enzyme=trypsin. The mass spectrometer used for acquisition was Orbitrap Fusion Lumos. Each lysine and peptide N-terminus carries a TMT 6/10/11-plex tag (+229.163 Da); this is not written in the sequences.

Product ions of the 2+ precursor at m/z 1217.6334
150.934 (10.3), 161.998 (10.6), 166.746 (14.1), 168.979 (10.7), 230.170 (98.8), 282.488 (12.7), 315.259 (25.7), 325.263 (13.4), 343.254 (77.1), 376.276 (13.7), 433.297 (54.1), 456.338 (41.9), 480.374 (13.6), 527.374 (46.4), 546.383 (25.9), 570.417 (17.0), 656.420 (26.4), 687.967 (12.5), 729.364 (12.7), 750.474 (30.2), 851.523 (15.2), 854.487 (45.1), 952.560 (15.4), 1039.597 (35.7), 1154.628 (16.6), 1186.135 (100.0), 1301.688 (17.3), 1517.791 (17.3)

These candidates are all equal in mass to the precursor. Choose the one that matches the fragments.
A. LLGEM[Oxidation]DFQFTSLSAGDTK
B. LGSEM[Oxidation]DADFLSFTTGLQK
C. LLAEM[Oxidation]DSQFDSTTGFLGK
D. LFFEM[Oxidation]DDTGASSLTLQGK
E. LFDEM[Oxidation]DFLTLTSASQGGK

Which one? C, LLAEM[Oxidation]DSQFDSTTGFLGK. b and y ions matched in the spectrum: 3 for A, 2 for B, 13 for C, 3 for D and 3 for E.

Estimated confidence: 99%
Matched peaks: {"cleaved tag": 230.170, "a1": 315.259, "b1": 343.254, "y1": 376.276, "y2": 433.297, "b2": 456.338, "b3": 527.374, "y3": 546.383, "b4": 656.420, "y5": 750.474, "y6": 851.523, "b6-CH4SO": 854.487, "y7": 952.560, "y8": 1039.597, "y9": 1154.628, "y10": 1301.688}